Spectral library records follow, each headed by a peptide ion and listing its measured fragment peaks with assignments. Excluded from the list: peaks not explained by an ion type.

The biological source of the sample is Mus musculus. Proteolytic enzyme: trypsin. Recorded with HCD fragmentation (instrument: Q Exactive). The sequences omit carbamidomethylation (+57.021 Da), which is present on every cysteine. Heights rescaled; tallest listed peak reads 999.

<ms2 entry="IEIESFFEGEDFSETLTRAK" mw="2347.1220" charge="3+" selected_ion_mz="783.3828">
<mzs>207.113 215.140 235.107 243.135 277.119 312.157 330.167 346.141 356.220 364.152 372.178 374.253 475.301 588.385 677.333 689.434 732.859 741.857 815.393 818.485 888.927 905.506 923.937 932.444 987.959 996.964 1044.492 1052.573 1053.510 1109.015 1118.026 1167.605 1296.642 1353.667 1464.711 1482.713 1629.784</mzs>
<intensities>64 762 85 999 74 27 56 61 83 51 72 30 102 59 233 119 90 114 366 83 214 161 46 606 120 361 79 190 570 50 164 142 63 279 80 153 99</intensities>
<label>"int SF-CO" "a2" "int SF" "b2" "int FE" "int IES-H2O" "int IES" "int ESF-H2O" "b3" "int ESF" "int EIE" "y3" "y4" "y5" "y12²⁺" "y6" "y13-H2O²⁺" "y13²⁺" "y14²⁺" "y7" "y15²⁺" "y8" "y16-NH3²⁺" "y16²⁺" "y17-H2O²⁺" "y17²⁺" "y18-H2O²⁺" "y9" "y18²⁺" "y19-H2O²⁺" "y19²⁺" "y10" "y11" "y12" "y13-H2O" "y13" "y14"</label>
</ms2>
Probability correct: 0.99

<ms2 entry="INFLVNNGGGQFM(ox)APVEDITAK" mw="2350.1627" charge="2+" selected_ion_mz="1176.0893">
<mzs>218.151 228.135 233.166 261.160 262.119 319.198 360.230 375.203 432.284 441.199 460.294 471.261 474.272 488.289 547.308 554.281 587.355 676.353 798.415 815.437 854.463 855.425 872.474 943.512 1026.550 1090.547 1097.547 1114.559 1167.075 1173.617 1237.616 1244.612 1261.631 1358.704 1365.675 1391.639 1415.701 1422.692 1462.674 1472.749 1479.714 1536.742 1586.781 1633.738 1650.793 1700.827 1747.806 1764.832 1799.907 1863.918</mzs>
<intensities>123 389 37 118 80 338 72 968 153 66 115 69 352 230 237 33 156 228 89 91 38 57 999 529 89 324 75 38 97 88 319 70 36 41 41 74 63 182 75 113 218 408 66 38 276 172 142 521 34 170</intensities>
<label>"y2" "b2" "int FL-CO" "int FL" "int NF" "y3" "int FLV" "b3" "y4" "int PVED" "a4" "b4-NH3" "int NFLV" "b4" "y5" "int PVEDI" "b5" "y6" "b7-NH3" "b7" "b8-H2O" "b8-NH3" "b8" "y9" "y10-CH4SO" "y10" "b11-NH3" "b11" "precursor-H2O²⁺" "y11-CH4SO" "y11" "b12-NH3" "b12" "y13-CH4SO" "y12" "b13-NH3" "b14-CH4SO" "y13" "b14-NH3" "y15-CH4SO" "b14" "y15" "y16-CH4SO" "y16-NH3" "y16" "y17-CH4SO" "y17-NH3" "y17" "y18-CH4SO" "y18"</label>
</ms2>
Probability correct: 0.99

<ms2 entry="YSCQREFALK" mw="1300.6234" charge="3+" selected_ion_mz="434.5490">
<mzs>120.081 129.103 130.087 133.043 136.076 147.113 223.108 242.187 248.071 251.103 260.198 331.236 382.228 446.257 478.303 517.758 526.273 560.786 561.277 569.789 1042.442</mzs>
<intensities>40 176 159 21 999 238 107 11 12 25 74 22 16 24 19 11 168 27 33 581 18</intensities>
<label>"immonium F" "y1-H2O" "y1-NH3" "immonium C(cam)" "immonium Y" "y1" "a2" "y2-H2O" "int SC" "b2" "y2" "y3" "y6²⁺" "y7²⁺" "y4" "y8-NH3²⁺" "y8²⁺" "y9-H2O²⁺" "y9-NH3²⁺" "y9²⁺" "b8"</label>
</ms2>
Probability correct: 0.99

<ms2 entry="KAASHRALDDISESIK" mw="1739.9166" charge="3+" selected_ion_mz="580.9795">
<mzs>129.103 130.087 147.113 183.113 200.140 260.196 347.229 475.761 533.277 538.280 563.295 575.306 589.816 676.387 692.361 697.856 732.367 735.882 741.375 771.402 791.427 797.909 798.418 806.920</mzs>
<intensities>814 337 431 415 162 74 122 98 146 60 74 680 86 66 76 142 188 114 152 644 128 97 109 999</intensities>
<label>"y1-H2O" "y1-NH3" "y1" "b2-NH3" "b2" "y2" "y3" "b9²⁺" "b10²⁺" "y15³⁺" "y5" "precursor-NH3³⁺" "b11²⁺" "y6" "y12²⁺" "b13²⁺" "b14-H2O²⁺" "y13²⁺" "b14²⁺" "y14²⁺" "y7" "b15²⁺" "y15-NH3²⁺" "y15²⁺"</label>
</ms2>
Probability correct: 0.99